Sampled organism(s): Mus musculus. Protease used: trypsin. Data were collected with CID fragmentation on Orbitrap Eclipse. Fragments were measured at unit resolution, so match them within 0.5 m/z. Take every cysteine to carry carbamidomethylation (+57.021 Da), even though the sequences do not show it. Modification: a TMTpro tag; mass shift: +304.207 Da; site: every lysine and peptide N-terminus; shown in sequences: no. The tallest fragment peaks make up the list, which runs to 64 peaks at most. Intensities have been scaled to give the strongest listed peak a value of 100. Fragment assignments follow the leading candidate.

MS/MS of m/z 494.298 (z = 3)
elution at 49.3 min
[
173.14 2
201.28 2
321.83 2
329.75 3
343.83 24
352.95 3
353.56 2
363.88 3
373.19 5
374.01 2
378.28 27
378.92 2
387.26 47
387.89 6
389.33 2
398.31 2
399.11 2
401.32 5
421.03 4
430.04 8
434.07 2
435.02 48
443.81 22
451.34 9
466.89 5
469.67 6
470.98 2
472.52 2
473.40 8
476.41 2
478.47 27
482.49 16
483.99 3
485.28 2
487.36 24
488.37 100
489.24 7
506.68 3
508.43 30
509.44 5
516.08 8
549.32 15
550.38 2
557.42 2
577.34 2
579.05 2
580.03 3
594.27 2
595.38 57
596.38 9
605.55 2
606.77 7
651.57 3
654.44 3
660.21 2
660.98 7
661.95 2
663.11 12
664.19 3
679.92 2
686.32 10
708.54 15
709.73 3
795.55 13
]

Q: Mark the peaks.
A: 343.83 b3^2+, 378.28 b4-H2O^2+, 387.26 b4^2+, 435.02 b5-H2O^2+, 443.81 b5^2+, 451.34 y1, 466.89 y6^2+, 478.47 b6-H2O^2+, 487.36 b6^2+, 488.37 parent-H2O^3+, 508.43 y2, 509.44 y2 isotope, 549.32 b2, 550.38 b2 isotope, 595.38 y3, 596.38 y3 isotope, 686.32 b3, 708.54 y4, 709.73 y4 isotope, 795.55 y5

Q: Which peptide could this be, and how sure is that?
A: MIHSLSGK
Certainty: 99%